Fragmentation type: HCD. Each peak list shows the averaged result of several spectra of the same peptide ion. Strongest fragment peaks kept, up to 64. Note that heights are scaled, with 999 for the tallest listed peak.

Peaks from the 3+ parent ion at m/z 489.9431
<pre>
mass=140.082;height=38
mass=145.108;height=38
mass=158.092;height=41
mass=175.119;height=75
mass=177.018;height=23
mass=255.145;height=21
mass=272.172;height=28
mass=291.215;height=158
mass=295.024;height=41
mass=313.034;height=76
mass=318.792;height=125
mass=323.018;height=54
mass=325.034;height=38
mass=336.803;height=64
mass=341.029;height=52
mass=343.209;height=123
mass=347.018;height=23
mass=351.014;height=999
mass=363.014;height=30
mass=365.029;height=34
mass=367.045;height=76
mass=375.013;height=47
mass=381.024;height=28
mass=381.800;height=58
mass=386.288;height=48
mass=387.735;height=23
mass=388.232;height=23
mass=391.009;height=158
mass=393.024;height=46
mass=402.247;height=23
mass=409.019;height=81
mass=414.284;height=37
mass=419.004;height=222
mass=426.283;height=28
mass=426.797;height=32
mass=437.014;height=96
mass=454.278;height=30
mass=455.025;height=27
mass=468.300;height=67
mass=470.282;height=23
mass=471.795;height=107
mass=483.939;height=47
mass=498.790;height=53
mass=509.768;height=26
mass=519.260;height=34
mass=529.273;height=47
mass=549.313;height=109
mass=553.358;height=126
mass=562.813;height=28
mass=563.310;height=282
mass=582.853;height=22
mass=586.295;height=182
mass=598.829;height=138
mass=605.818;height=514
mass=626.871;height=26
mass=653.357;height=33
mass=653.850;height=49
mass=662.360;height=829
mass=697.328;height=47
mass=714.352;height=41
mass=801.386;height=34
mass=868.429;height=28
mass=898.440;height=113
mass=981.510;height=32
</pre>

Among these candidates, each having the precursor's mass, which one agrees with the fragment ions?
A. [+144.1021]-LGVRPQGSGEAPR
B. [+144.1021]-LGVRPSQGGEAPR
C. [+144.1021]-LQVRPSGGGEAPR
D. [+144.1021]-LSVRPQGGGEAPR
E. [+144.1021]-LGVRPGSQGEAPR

B fits best.

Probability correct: 0.99
Fragment assignments: y(1) = 175.119 | y(2) = 272.172 | y(3) = 343.209 | y(5) = 529.273 | y(6) = 586.295 | y(7) = 714.352 | y(8) = 801.386 | y(9) = 898.440 | y(12)^2 = 605.818 | b(3) = 414.284 | b(8)^2 = 470.282 | b(9)^2 = 498.790 | b(10)^2 = 563.310 | b(11)^2 = 598.829 | y(1)-NH3 = 158.092 | y(2)-NH3 = 255.145 | y(7)-NH3 = 697.328 | y(10)-NH3^2 = 519.260 | b(4)-NH3 = 553.358 | a(3) = 386.288 | precursor-H2O^3 = 483.939 | intact tag = 145.108